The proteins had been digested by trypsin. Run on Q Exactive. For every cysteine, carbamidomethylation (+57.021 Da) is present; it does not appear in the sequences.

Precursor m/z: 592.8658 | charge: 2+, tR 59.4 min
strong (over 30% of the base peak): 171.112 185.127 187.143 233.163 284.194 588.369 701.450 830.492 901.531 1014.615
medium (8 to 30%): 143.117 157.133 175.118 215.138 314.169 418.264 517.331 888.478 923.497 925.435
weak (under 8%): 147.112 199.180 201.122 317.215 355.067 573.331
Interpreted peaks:
mz,ion
147.112,y1 +K
317.215,y3 +GI
418.264,y4 +T
517.331,y5 +V
588.369,y6 +A
701.450,y7 +L
830.492,y8 +E
901.531,y9 +A
1014.615,y10 +L
171.112,b2 +VA
284.194,b3 +L
143.117,a2
157.133,int AL-CO
185.127,int AL
201.122,int VT
314.169,int LAE
Call: VALAELAVTGIK [firm]
Mods: none
Molecular formula: C54H97N13O16
Monoisotopic mass: 1183.7176 Da
Mass error: -0.5 ppm
Intensity explained: 74%